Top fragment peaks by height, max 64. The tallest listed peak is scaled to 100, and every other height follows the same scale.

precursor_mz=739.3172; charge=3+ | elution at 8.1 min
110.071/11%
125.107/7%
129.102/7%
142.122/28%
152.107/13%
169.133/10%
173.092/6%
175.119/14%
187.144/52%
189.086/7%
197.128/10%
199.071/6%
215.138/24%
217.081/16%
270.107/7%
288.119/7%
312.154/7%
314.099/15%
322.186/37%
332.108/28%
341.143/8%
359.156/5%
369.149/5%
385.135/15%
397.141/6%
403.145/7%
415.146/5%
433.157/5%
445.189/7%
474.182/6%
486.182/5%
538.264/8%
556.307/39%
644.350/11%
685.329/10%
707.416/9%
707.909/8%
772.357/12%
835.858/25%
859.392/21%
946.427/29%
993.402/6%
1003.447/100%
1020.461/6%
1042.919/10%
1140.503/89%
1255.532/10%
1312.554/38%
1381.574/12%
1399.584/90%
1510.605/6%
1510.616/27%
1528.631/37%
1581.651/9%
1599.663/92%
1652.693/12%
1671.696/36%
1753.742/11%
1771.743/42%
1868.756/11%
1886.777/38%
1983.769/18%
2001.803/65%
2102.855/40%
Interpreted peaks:
| m/z | ion |
|---|---|
| 175.119 | y1 |
| 322.186 | y2 |
| 538.264 | y4 |
| 685.329 | y5 |
| 772.357 | y6 |
| 859.392 | y7 |
| 946.427 | y8 |
| 1003.447 | y9 |
| 1140.503 | y10 |
| 1255.532 | y11 |
| 1312.554 | y12 |
| 1399.584 | y13 |
| 1528.631 | y14 |
| 1599.663 | y15 |
| 835.858 | y16^2 |
| 1771.743 | y17 |
| 1886.777 | y18 |
| 2001.803 | y19 |
| 2102.855 | y20 |
| 215.138 | b2 |
| 445.189 | b4 |
| 1381.574 | y13-18 |
| 1510.616 | y14-18 |
| 1581.651 | y15-18 |
| 1652.693 | y16-18 |
| 1753.742 | y17-18 |
| 1868.756 | y18-18 |
| 1042.919 | y20-18^2 |
| 197.128 | b2-18 |
| 312.154 | b3-18 |
| 187.144 | a2 |
| 173.092 | internal TA |
| 189.086 | internal TD-28 |
| 199.071 | internal TD-18 |
| 217.081 | internal TD |
| 270.107 | internal DTA-18 |
| 288.119 | internal DTA |
| 314.099 | internal TDD-18 |
| 332.108 | internal TDD |
| 359.156 | internal DTAA |
| 369.149 | internal HGSS |
| 403.145 | internal DDTA |
| 433.157 | internal TDDT |
| 110.071 | Imm-H |
ID: LTDDTAAESGDHGSSSFSEFR (prob. 99%)
Modified residues: none
Molecular formula: C91H134N26O39
Theoretical neutral mass: 2214.9301 Da
Precursor mass error: -0.2 ppm
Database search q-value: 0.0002
Measured neutral mass: 2214.930 Da
Residues the ladder does not order: S18-E19

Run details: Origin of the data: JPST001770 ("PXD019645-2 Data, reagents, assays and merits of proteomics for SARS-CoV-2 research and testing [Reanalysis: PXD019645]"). The digestion used trypsin. Note that the instrument was Orbitrap Fusion Lumos.